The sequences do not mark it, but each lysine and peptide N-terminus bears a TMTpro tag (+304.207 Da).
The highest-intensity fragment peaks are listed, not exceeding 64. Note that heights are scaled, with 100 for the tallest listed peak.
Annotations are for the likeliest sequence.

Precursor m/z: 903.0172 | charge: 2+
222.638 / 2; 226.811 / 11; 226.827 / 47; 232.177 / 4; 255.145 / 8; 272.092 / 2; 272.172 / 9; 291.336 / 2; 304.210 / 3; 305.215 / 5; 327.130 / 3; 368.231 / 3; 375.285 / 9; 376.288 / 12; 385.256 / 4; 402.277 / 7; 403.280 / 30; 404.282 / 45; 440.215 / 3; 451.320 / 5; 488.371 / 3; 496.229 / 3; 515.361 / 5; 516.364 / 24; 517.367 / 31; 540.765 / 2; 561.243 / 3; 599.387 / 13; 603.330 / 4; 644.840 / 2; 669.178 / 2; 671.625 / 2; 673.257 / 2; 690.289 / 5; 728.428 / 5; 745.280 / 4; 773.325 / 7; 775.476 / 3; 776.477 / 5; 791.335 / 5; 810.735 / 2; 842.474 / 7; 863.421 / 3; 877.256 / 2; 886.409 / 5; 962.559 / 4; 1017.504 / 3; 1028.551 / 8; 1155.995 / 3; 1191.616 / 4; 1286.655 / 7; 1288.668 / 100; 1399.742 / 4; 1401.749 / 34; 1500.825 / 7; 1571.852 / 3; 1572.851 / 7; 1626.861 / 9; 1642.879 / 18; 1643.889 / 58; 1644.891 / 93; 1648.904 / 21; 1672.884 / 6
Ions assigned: y2 +PR (272.172); y3 +L (385.256); y5 +TI (599.387); y6 +E (728.428); y7 +N (842.474); y8 +W (1028.551); y9 +Y (1191.616); y10 +P (1288.668); y10²⁺ (644.840); y11 +I (1401.749); b1 +V (404.282); b2 +I (517.367); y2-NH3 (255.145); y3-NH3 (368.231); a1 (376.288); PYWN internal (561.243); PYWNE internal (690.289); PYWNET internal (791.335); whole tag (305.215)
Putative IDs: {"VIPYWNETILPR": 0.99}
Mods: only the fixed ones
Molecular formula: C80[13C]7H134N18[15N]2O21
Monoisotopic mass: 1804.0208 Da
Precursor mass error: -0.5 ppm
Measured neutral mass: 1804.020 Da

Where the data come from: The protease used was trypsin. Spectra were acquired on Orbitrap Fusion Lumos.